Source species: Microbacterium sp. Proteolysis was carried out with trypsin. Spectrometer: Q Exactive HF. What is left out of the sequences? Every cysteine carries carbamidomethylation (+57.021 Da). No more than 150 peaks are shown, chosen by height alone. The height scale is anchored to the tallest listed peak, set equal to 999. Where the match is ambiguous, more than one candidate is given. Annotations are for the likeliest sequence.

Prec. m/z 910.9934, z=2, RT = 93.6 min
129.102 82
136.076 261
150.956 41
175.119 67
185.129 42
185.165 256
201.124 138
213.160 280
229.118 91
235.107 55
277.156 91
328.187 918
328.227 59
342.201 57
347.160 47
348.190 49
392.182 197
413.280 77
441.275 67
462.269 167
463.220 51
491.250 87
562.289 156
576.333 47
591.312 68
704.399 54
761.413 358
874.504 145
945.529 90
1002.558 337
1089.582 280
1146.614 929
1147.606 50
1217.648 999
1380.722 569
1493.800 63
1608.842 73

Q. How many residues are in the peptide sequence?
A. Peptide length = 18 residues.

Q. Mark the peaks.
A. 175.119 y1, 462.269 y4, 591.312 y5, 704.399 y6, 761.413 y7, 874.504 y8, 945.529 y9, 1002.558 y10, 1089.582 y11, 1146.614 y12, 1217.648 y13, 1380.722 y14, 1493.800 y15, 1608.842 y16, 213.160 b2, 328.187 b3, 441.275 b4, 185.165 a2, 185.129 int AL, 201.124 int SL, 229.118 int LD, 235.107 int YA, 277.156 int LY, 342.201 int LDL, 348.190 int LYA, 392.182 int DLY, 463.220 int DLYA, 136.076 Imm-Y

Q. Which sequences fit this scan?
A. VLDLYAGSGALGLESLSR (0.99)

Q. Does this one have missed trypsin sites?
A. No site was missed.

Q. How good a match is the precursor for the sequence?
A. With a calculated m/z of 910.9913, the error comes to +2.3 ppm.

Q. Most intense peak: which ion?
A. m/z 1217.648 represents y13, namely the last 13 residues (AGSGALGLESLSR), charge 1+.

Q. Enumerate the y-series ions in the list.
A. y1, y4, y5, y6, y7, y8, y9, y10, y11, y12, y13, y14, y15 and y16.